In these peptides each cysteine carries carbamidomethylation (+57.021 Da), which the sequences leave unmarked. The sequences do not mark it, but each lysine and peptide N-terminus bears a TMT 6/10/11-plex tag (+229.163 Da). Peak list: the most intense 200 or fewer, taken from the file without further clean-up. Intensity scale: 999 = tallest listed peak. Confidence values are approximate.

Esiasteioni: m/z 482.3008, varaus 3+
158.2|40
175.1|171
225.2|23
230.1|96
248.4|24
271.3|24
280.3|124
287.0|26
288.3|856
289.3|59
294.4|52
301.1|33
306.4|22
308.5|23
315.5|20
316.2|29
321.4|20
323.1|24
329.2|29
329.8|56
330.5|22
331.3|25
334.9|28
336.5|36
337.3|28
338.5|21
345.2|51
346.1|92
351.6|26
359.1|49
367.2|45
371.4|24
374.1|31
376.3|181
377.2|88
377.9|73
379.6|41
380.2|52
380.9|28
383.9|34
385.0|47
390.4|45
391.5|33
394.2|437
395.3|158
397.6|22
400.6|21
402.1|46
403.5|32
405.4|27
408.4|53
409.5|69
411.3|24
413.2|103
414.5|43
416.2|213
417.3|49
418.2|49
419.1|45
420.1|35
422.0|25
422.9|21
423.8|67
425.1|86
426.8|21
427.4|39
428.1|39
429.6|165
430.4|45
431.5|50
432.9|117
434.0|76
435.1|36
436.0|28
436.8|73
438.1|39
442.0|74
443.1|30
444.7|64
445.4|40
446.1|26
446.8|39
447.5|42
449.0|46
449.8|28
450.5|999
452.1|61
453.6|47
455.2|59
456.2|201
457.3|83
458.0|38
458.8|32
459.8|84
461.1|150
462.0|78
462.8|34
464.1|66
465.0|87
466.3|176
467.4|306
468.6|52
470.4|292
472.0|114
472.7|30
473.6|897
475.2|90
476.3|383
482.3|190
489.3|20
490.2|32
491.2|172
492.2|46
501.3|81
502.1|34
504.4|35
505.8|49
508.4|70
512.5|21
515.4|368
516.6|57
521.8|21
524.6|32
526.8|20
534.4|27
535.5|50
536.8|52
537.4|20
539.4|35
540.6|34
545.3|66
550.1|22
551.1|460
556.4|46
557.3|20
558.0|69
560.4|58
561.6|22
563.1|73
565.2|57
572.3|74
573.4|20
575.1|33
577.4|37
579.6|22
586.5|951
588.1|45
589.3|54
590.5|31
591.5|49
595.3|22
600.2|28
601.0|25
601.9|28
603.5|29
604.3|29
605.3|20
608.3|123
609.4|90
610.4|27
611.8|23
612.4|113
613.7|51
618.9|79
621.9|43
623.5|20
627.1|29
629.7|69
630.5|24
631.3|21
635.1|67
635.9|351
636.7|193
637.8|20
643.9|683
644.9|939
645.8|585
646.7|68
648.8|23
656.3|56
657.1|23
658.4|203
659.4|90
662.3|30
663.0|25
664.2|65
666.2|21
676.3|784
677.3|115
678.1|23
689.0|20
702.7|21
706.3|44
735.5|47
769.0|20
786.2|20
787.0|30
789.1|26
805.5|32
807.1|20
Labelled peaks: y1 +R (175.1) | y4 +AAV (416.2) | y8 2+ (429.6) | b4 2+ (450.5) | b5 2+ +E (515.4) | b6 2+ +A (551.1) | b7 2+ +A (586.5) | b8 2+ +V (635.9) | y7 2+ or b3 2+ (394.2) | b2 or y6 (658.4) | parent-H2O 3+ (476.3) | y4 isotope (417.3)
Rank 1: KAELEAAVR
Confidence: 0.99
Next best: n/a
Elemental formula: C58[13C]8H115N15[15N]2O18
Cleavages seen: 6 of 8
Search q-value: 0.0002
Protein: Putative RNA polymerase II subunit B1 CTD phosphatase RPAP2 (RPAP2, Q8IXW5)
Protein positions: 41-49
Measured neutral mass: 1443.881 Da
Residues the ladder does not order: A2-L4

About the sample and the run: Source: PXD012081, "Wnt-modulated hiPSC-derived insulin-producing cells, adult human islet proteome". Species: Homo sapiens. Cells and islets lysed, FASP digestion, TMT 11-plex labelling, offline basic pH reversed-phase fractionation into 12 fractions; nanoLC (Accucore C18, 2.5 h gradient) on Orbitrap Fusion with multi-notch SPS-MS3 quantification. Recorded for this sample: run type: fraction series; material: hiPSC-derived pancreatic endocrine cells and adult pancreatic islets (mixed in TMT pool); extract: basic pH reversed-phase peptide fraction. The digest was prepared with trypsin. Which instrument and fragmentation? Orbitrap Fusion and CID. The fragment scans are low resolution (about ±0.5 m/z).